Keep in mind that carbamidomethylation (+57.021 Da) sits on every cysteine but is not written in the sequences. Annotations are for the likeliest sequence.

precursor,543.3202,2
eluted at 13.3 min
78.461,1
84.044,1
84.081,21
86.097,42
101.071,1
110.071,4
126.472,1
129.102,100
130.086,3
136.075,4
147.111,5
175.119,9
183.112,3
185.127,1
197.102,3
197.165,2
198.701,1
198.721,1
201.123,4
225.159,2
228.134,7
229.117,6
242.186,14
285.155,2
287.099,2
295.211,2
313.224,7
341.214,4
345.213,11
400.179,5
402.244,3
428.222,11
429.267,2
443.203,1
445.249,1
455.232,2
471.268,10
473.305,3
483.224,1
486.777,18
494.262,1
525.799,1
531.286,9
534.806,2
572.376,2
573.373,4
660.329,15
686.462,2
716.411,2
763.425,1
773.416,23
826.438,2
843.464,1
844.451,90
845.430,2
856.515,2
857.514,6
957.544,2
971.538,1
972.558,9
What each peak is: 175.119 = y1 +R | 402.244 = y3 +QV | 531.286 = y4 +E | 660.329 = y5 +E | 773.416 = y6 +L | 844.451 = y7 +A | 486.777 = y8^2 +K | 242.186 = b2 +LK | 313.224 = b3 +A | 826.438 = y7-H2O | 225.159 = b2-NH3 | 295.211 = b3-H2O | 534.806 = prec-NH3^2 | 185.127 = int AL | 228.134 = int QV | 84.044 = imm. E-H2O | 84.081 = imm. K-NH3 | 86.097 = imm. L/I | 101.071 = imm. Q
Peptide: LKALEEQVR (confident, 99%)
PTMs: none
Formula: C47H84N14O15
Theoretical neutral mass: 1084.6241 Da
Share of listed intensity explained: 54%
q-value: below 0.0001
Species: Sordaria macrospora
Observed mass: 1084.626 Da
Apparently also in the isolation window: IDGNLVKPTK, charge 2, m/z 542.82; its peaks: 147.111 = y1 | 229.117 = b2 | 345.213 = y3 | 400.179 = b4 | 473.305 = y4 | 572.376 = y5

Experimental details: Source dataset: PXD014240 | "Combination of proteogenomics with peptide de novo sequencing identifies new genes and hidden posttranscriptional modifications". This sample is of Sordaria macrospora origin. Conditions of this sample: strain: R19027 (wild type); genotype: wild type; genome: PRJNA391581; material: mycelium; time: 7 days; medium: BMM liquid medium; method: trypsin digestion, pH 8. The digestion used trypsin.